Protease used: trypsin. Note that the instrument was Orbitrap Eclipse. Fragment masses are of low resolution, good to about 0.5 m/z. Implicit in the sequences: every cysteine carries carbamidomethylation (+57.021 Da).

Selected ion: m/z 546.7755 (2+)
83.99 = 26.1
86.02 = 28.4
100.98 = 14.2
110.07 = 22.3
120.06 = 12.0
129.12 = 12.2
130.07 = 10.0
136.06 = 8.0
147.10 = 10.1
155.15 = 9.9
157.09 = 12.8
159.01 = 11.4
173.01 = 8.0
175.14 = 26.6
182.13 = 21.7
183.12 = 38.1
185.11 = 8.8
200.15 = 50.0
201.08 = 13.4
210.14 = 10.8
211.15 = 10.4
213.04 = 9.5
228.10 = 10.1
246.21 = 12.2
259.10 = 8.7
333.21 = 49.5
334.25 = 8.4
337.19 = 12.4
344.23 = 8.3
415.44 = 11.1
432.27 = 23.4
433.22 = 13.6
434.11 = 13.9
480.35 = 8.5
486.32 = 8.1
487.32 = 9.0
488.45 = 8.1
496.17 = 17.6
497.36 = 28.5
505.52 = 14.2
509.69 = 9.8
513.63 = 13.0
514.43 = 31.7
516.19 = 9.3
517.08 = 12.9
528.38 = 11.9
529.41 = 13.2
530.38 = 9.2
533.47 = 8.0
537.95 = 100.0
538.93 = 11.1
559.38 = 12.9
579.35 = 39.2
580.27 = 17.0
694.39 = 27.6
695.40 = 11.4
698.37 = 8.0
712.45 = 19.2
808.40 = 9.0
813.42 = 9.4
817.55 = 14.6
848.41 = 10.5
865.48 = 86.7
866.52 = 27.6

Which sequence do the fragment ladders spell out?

The precursor ion at m/z 546.7755 carries charge 2+, so its neutral mass is 1091.536 Da.

From a start of water plus a proton (19.018), the y ions read from the C-terminal end:
y1 175.14: +156.12 = R
y2 246.21: +71.07 = A
y3 333.21: +87.00 = S
y4 432.27: +99.06 = V
y5 579.35: +147.08 = F
y6 694.39: +115.04 = D
y7 808.40: +114.01 = N
y8 865.48: +57.08 = G
What is left from the last y ion to MH+: 227.06 = a gap that may be A + R, or K/Q + V, or L/I + N (this step gives no order)

In the b series, reading runs from the N-terminus and begins at a proton (1.007):
b2 228.10: +227.09 = a gap that may be A + R, or K/Q + V, or L/I + N (this step gives no order)
b 514.43: +286.33 = a gap that this step does not resolve

That gives <gap 227.09>GNDFVSAR; these steps do not settle the rest.

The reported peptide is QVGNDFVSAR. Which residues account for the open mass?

Gap 227.09 -> QV (227.127)
Its calculated mass is 1091.536 Da, and the precursor gives 1091.536.

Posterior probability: 0.99
Peak labels:
ion	m/z
y1+	175.14
y2+	246.21
y3+	333.21
y4+	432.27
y5+	579.35
y6+	694.39
y7+	808.40
y8+	865.48
b2+	228.10
b5+	514.43
y1-H2O+	157.09
y8-NH3+	848.41
b2-H2O+	210.14
b5-H2O+	496.17
a2+	200.15
precursor-H2O++	537.95
immonium F	120.06
y5+ iso1	580.27
y6+ iso1	695.40
y8+ iso1	866.52